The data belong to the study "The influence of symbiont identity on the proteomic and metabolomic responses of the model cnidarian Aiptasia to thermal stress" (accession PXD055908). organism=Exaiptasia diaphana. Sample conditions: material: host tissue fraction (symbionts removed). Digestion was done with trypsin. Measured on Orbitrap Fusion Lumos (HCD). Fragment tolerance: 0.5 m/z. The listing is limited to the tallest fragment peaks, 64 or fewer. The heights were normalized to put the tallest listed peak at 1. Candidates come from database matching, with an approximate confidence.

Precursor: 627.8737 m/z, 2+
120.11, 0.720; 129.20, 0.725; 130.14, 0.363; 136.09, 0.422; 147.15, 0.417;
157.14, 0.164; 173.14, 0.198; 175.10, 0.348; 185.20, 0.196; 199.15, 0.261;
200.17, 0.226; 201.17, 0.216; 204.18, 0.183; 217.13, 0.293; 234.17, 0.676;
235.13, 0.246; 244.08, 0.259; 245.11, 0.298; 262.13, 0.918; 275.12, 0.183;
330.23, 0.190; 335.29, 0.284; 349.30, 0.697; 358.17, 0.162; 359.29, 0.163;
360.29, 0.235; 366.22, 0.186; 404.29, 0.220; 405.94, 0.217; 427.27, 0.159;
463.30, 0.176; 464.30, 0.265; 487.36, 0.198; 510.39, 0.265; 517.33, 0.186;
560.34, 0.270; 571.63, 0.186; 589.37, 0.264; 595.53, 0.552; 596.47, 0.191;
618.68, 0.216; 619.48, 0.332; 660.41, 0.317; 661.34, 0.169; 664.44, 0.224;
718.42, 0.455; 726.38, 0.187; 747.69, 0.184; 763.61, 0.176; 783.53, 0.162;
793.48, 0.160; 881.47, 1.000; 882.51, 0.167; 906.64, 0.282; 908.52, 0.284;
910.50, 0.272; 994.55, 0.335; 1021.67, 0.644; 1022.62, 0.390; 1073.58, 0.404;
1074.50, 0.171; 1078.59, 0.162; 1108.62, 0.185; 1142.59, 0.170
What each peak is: 147.15 y1+, 234.17 y2+, 349.30 y3+, 464.30 y4+, 660.41 y6+, 595.53 b5+, 906.64 b8+, 1021.67 b9+, 1108.62 b10+, 217.13 y2-NH3+, 129.20 a1+, 763.61 a7+, 596.47 b5+ isotope, 661.34 y6+ isotope, 1022.62 b9+ isotope
Suggested sequence: RIVLLPVDDSK 99%
Modifications: none
Elemental formula: C56H99N15O17
Theoretical neutral mass: 1253.7343 Da
Mass error: -1.2 ppm
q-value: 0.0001
Taxon: Exaiptasia diaphana
Neutral mass: 1253.733 Da
Stretches of unproven order: R1-L5, P6-V7